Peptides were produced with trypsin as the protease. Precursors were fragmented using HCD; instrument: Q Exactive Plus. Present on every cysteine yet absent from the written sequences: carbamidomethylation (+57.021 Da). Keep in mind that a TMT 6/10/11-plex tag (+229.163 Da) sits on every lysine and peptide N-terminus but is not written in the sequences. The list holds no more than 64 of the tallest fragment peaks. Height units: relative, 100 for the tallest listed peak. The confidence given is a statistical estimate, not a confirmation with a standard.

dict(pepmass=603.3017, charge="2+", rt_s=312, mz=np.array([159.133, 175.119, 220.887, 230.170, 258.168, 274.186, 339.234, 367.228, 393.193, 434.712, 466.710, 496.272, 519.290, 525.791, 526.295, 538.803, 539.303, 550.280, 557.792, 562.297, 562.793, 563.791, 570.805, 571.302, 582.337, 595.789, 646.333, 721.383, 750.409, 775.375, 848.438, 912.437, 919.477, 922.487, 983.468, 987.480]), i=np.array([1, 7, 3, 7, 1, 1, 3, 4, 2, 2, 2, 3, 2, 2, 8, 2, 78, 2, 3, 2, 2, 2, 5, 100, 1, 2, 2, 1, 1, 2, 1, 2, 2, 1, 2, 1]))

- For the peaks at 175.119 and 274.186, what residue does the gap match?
  The gap is 99.067, which matches valine (V), residue mass 99.068.

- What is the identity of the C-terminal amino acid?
  Residue: arginine (R).

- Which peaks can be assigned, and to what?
    175.12 y1 +R
  274.19 y2 +V
  367.23 b1 +H
  496.27 b2 +E
  393.19 b5^2 +AAM[Oxidation]
  466.71 b6^2 +M[Oxidation]
  646.33 y6-CH4SO
  775.38 y7-CH4SO
  721.38 b5-CH4SO
  339.23 a1
  571.30 precursor-CH4SO^2
  230.17 whole tag

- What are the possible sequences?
  HEAAM[Oxidation]M[Oxidation]VR
Estimated probability: 99%